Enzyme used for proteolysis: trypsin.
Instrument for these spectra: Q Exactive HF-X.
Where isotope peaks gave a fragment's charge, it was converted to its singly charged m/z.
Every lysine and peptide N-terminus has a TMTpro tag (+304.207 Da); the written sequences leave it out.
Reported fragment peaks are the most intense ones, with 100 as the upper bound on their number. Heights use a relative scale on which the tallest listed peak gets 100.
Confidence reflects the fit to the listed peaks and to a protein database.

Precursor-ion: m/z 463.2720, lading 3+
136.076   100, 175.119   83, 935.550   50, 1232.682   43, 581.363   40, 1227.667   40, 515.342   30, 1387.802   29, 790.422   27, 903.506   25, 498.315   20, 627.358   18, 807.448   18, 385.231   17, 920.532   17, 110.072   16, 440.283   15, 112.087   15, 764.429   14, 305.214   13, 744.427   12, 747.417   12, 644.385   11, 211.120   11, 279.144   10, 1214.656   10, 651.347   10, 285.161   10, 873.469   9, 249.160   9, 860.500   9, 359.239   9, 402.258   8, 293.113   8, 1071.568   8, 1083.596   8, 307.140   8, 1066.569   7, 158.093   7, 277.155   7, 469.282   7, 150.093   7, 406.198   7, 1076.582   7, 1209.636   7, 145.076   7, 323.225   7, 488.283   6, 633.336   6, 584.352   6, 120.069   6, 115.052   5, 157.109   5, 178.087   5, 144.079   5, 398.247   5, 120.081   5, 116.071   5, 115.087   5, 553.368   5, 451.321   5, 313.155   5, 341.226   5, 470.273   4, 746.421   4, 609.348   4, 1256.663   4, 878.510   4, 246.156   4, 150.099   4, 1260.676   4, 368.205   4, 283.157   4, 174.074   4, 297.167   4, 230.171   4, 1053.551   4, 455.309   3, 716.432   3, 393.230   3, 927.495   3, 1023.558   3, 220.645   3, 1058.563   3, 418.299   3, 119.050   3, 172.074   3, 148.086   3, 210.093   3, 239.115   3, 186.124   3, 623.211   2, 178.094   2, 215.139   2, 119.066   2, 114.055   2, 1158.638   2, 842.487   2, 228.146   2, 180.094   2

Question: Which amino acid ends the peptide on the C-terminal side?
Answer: Arginine [R].

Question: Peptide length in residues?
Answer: 8 residues in total.

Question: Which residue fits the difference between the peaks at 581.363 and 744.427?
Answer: The gap is 163.064, which matches tyrosine (Y), residue mass 163.063.

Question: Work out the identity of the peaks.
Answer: 136.076 -> imm(Y); 175.119 -> y1; 581.363 -> b2; 515.342 -> y4; 1387.802 -> precursor; 790.422 -> y6-NH3; 903.506 -> y7-NH3; 498.315 -> y4-NH3; 627.358 -> y5-NH3; 807.448 -> y6; 385.231 -> y3-NH3; 920.532 -> y7; 440.283 -> a1; 112.087 -> imm(R-NH3); 305.214 -> intact tag; 744.427 -> b3; 644.385 -> y5; 873.469 -> b4; 249.160 -> int(LY-CO); 402.258 -> y3; 293.113 -> int(YE); 158.093 -> y1-NH3; 277.155 -> int(LY); 406.198 -> int(LYE); 157.109 -> y1-H2O; 553.368 -> a2; 470.273 -> int(EIAR); 716.432 -> a3; 228.146 -> int(AR)

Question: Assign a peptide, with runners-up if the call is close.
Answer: YLYEIARR
Reliability: secure
Not ruled out: none close

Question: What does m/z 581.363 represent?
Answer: At m/z 581.363 the ion is b2, which denotes the first 2 residues (YL), charge 1+.

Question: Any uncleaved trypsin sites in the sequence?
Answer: Cleavage was missed after R7, for a total of 1.

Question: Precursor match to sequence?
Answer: The error is -0.2 ppm relative to the theoretical m/z of 463.2721.